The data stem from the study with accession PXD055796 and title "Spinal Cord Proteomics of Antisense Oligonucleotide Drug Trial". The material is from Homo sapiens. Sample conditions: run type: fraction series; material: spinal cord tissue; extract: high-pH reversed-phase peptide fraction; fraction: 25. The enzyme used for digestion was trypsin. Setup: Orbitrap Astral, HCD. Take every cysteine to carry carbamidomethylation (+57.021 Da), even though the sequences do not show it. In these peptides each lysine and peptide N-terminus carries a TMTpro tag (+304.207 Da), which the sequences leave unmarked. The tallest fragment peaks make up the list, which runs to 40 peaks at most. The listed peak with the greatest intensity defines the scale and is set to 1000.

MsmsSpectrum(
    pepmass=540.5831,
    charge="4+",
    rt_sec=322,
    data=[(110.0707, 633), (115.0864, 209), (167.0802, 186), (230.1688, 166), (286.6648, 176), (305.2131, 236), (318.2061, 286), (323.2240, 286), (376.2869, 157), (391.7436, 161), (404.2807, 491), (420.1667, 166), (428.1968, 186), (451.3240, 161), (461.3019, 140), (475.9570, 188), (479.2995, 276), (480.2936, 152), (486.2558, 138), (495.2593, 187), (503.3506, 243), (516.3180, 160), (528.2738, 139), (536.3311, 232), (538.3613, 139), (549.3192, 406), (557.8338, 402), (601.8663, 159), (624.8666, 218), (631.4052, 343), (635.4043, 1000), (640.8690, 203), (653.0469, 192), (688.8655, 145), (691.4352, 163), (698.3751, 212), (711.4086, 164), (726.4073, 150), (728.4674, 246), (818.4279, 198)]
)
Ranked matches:
1) RPAVASAR[Deamidated]PSILPSK - less likely
Precursor neutral mass: 2158.303 Da
Labelled peaks: 305.21 [intact tag] | 318.21 [y3^2] | 391.74 [b5-NH3^2] | 451.32 [y1] | 479.30 [b7^2] | 536.33 [precursor-NH3^4] | 538.36 [y2] | 549.32 [b8-NH3^2] | 557.83 [b8^2] | 601.87 [y8^2] | 635.40 [y3] | 640.87 [b10-H2O^2] | 728.47 [b4]